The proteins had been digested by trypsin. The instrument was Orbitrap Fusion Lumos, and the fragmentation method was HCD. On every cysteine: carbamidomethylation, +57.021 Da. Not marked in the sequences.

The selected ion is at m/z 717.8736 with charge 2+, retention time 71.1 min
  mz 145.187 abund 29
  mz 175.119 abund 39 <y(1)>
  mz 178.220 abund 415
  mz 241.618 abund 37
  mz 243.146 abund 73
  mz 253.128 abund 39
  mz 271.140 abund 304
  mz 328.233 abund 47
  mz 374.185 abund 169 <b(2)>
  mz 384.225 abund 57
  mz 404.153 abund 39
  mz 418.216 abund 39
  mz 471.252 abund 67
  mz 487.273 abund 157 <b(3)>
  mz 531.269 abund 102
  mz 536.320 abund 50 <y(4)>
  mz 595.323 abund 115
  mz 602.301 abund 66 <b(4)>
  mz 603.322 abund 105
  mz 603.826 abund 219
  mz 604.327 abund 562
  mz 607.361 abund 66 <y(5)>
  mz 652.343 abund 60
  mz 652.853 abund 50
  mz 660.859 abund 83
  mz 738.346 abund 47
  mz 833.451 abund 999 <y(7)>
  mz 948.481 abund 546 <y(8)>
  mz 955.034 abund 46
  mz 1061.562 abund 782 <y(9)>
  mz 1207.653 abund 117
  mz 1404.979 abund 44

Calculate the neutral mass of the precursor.
Neutral mass = 2 × (m/z − 1.00728) = 1433.733 Da.

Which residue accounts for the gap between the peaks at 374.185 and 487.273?
The spacing comes out at 113.088. That corresponds to leucine or isoleucine (L/I), residue mass 113.084.

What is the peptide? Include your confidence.
  MK[GG]IDPEAFITR (confident)

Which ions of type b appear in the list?
b2, b3 and b4.

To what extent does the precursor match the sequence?
Calculated m/z: 717.8741; error: -0.7 ppm.

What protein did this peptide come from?
Stalled ribosome sensor GCN1 (GCN1, Q92616), residues 694 to 704.